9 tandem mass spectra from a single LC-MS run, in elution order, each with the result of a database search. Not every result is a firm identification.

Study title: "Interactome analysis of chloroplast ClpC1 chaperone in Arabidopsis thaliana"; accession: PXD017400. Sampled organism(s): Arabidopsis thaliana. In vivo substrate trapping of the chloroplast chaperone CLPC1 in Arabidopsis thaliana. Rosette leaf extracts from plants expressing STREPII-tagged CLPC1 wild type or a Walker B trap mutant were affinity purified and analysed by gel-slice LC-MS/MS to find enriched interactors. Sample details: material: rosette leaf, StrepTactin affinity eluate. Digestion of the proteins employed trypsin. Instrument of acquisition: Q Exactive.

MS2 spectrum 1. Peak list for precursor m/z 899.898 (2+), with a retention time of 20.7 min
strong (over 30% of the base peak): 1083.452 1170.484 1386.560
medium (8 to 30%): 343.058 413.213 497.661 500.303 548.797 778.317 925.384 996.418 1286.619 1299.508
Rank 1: VLAESESSAFE(me)DQC(cam)GR [speculative] / VLAESESSAFED(me)QC(cam)GR [speculative]
Too few site-determining ions to place the modification firmly.
Fragment matches (top candidate): {"778.32": "y6", "925.38": "y7", "996.42": "y8", "1083.45": "y9", "1170.48": "y10", "1386.56": "y12"}

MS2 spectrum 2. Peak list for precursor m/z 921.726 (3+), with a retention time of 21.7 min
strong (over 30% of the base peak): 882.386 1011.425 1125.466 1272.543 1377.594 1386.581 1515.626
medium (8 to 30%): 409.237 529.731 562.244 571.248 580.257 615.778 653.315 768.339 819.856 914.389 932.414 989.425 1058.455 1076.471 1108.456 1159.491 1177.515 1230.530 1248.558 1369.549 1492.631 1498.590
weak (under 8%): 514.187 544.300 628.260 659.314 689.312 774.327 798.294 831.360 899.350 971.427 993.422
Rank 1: LFSSHSDGTGSTAENFNENDEDYVK [firm]
Fragment matches: {"409.24": "y3", "653.32": "y5", "768.34": "y6", "882.39": "y7", "1011.43": "y8", "1125.47": "y9", "1272.54": "y10", "1386.58": "y11", "1515.63": "y12", "659.31": "b6", "831.36": "b8", "932.41": "b9", "989.43": "b10", "1076.47": "b11", "1177.52": "b12", "1248.56": "b13", "1377.59": "b14", "689.31": "b14^2", "819.86": "b16^2", "993.42": "y8-18", "1108.46": "y9-17", "628.26": "y10-17^2", "1369.55": "y11-17", "1498.59": "y12-17", "914.39": "b9-18", "971.43": "b10-18", "1058.46": "b11-18", "529.73": "b11-18^2", "1159.49": "b12-18", "580.26": "b12-18^2", "1230.53": "b13-18", "615.78": "b13-18^2"}

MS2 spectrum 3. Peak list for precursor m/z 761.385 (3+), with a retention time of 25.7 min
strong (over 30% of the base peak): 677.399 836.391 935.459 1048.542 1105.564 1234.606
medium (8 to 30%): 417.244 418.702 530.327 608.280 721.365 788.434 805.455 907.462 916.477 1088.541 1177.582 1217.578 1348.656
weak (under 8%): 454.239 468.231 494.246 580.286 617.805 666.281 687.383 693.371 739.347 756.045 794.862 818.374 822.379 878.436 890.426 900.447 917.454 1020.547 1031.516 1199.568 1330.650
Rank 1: none found

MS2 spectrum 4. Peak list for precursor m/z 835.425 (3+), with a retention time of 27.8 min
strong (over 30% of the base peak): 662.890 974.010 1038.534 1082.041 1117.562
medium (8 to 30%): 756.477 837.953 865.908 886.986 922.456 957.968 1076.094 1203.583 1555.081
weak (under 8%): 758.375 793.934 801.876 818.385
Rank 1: VGNASEC(pam)VSFDLRPSDAINIAVR [tentative]
Fragment matches: {"756.48": "y7", "662.89": "y12^2", "793.93": "y14^2", "886.99": "y16^2", "974.01": "y17^2", "1038.53": "y18^2", "1082.04": "y19^2", "1117.56": "y20^2", "865.91": "b16-18^2", "957.97": "b18-18^2"}

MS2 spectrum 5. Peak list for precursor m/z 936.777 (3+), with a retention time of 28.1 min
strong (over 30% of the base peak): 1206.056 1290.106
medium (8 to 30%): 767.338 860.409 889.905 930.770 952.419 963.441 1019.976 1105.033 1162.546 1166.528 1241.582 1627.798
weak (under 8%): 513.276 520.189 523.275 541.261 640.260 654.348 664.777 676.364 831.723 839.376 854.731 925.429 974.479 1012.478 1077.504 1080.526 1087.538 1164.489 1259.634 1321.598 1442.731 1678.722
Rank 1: QTPASDGLLFTELDRPN(deam)GQPC(cam)FDTK [firm]
Fragment matches: {"767.34": "y6", "952.42": "y8", "1164.49": "y10", "839.38": "y14^2", "889.91": "y15^2", "963.44": "y16^2", "1019.98": "y17^2", "1105.03": "y19^2", "1162.55": "y20^2", "1206.06": "y21^2", "1241.58": "y22^2", "1290.11": "y23^2", "860.41": "y23^3", "640.26": "b7-17", "1627.80": "b15-17", "1012.48": "b19-18^2", "930.77": "p-18^3", "520.19": "internal PC(cam)FD", "541.26": "internal PASDGL"}

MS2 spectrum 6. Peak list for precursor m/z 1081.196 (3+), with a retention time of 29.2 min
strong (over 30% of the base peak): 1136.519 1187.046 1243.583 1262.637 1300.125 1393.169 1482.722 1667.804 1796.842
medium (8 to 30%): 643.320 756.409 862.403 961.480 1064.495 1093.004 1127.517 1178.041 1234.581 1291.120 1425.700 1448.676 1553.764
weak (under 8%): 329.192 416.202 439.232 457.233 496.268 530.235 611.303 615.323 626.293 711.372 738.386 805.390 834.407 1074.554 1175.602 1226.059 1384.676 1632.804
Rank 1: unassigned

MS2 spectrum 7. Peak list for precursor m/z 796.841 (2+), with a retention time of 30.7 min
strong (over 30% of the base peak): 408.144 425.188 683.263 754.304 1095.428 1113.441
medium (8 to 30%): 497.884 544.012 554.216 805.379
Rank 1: NFYEEAEETYQAV [fair]
Fragment matches: {"425.19": "b3", "554.22": "b4", "683.26": "b5", "754.30": "b6", "1113.44": "b9", "1095.43": "b9-18"}

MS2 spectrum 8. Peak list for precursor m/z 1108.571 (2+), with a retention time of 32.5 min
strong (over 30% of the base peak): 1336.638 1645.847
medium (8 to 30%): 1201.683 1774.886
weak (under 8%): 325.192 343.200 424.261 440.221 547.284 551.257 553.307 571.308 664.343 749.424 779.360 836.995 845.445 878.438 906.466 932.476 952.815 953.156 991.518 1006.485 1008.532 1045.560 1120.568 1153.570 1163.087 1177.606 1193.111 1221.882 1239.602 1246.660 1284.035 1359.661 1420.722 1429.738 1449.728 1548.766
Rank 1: AALSVEPVLPSFTEIDSGN(deam)LR [good]
Fragment matches: {"547.28": "y5", "1239.60": "y11", "1336.64": "y12", "1449.73": "y13", "1645.85": "y15", "1774.89": "y16", "343.20": "b4", "571.31": "b6", "325.19": "b4-18", "424.26": "b5-18", "553.31": "b6-18", "749.42": "b8-18"}

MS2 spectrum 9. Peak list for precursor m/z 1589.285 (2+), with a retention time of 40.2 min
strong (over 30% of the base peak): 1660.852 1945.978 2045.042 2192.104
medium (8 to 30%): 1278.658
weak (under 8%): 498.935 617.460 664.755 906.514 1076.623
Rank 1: ASEN(deam)GPDLSIFVGDLAPDVSDAVLLETFAGR as its M+1 isotope [tentative]
Fragment matches: {"906.51": "y8", "1076.62": "y10", "1278.66": "y12", "1660.85": "y16", "1945.98": "y19", "2045.04": "y20", "2192.10": "y21"}